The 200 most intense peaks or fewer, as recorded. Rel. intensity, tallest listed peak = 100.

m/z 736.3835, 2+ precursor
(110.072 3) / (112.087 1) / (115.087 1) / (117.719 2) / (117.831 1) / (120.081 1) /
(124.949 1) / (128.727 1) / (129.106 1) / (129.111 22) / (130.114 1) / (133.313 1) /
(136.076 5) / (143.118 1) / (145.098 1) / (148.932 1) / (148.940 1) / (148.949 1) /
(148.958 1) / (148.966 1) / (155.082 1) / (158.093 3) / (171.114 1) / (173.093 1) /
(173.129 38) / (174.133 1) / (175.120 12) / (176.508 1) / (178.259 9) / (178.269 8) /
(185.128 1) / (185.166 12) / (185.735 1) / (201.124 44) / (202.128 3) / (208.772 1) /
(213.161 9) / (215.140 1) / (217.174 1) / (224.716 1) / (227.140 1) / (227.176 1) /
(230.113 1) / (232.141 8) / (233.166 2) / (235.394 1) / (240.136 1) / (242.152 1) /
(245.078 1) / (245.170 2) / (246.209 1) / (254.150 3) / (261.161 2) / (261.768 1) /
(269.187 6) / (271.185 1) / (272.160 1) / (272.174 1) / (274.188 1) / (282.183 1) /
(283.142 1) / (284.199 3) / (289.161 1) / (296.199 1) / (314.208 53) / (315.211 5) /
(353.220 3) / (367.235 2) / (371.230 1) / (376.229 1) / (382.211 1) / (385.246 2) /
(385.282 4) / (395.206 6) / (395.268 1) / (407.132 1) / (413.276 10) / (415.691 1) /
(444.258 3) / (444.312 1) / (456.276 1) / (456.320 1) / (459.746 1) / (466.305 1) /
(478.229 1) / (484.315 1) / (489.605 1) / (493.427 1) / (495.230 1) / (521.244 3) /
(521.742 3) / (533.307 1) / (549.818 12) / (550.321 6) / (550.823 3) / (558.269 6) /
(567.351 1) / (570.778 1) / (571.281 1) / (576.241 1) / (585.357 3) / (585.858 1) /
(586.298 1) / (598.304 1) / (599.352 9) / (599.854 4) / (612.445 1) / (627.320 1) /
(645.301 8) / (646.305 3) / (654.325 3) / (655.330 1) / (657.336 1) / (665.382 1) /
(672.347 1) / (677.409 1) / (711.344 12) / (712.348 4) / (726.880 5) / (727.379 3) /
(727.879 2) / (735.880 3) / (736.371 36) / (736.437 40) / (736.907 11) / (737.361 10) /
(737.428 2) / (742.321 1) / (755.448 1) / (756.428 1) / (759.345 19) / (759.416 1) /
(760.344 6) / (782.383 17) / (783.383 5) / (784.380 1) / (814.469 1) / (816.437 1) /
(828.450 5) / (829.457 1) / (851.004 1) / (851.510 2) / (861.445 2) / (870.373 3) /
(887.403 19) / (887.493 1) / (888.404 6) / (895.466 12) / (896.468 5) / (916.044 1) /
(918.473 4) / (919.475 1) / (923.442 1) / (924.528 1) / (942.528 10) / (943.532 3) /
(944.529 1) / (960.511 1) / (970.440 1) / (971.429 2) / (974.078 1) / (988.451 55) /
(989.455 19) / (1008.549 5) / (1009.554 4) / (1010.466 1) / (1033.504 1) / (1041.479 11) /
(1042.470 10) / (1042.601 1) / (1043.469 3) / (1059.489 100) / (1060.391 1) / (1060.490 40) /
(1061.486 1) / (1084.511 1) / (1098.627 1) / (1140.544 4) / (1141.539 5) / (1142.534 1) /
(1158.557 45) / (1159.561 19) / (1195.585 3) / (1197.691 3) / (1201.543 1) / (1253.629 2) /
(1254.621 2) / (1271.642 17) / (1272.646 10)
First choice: SILVATQNSYYGR
Confidence: 99%
Modified residues: none
Precursor mass error: +3.9 ppm
Bonds covered: 11 of 12
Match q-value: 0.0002
Observed mass: 1470.752 Da
What each peak is: y9 1059.489, y8 988.451, b3 314.208, y10 1158.557, b2 201.124, y9 iso1 1060.490, a2 173.129, y10 iso1 1159.561, y6 759.345, y8 iso1 989.455, y7 887.403, y11 1271.642, y1 175.120, int LV-CO 185.166, y9-H2O 1041.479, y11 iso1 1272.646, y9-NH3 1042.470, b4 413.276, int LV 213.161, y5 645.301, y2 232.141, y3 395.206, y4 558.269, y6 iso1 760.344, y7 iso1 888.404, b3 iso1 315.211, immonium Y 136.076, y10-NH3 1141.539, a4 385.282, y10-H2O 1140.544, y9-H2O++ iso1 521.742, y9-H2O++ 521.244, y5 iso1 646.305, y7-NH3 870.373, int VAT-H2O 254.150, b2 iso1 202.128, y9-NH3 iso1 1043.469, b6 585.357, y1-NH3 158.093, int LVA 284.199, int LVAT 385.246, y11-H2O 1253.629, y8-NH3 971.429, y8-H2O 970.440, y6-NH3 742.321, b5-H2O 466.305, y10-NH3 iso1 1142.534, y11-H2O++ 627.320, b3-H2O 296.199, int TQ 230.113, int VA 171.114, y9 iso2 1061.486, a5 456.320, y10-H2O++ 570.778, int VAT 272.160, y10-H2O++ iso1 571.281, a2 iso1 174.133, b5 484.315, b6-H2O 567.351, b4-H2O 395.268, int IL 227.176, int AT-CO 145.098, int VA-CO 143.118, int AT 173.093, int AT-H2O 155.082, immonium R-NH3 112.087

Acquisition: The sample originates from Rhizobium etli CFN 42. The sample: strain: CFN42; material: bacteroids from root nodules; setting: symbiosis with Phaseolus vulgaris; time: 18 days post-inoculation. The protein sample was treated with trypsin for digestion. Instrument: LTQ, HCD.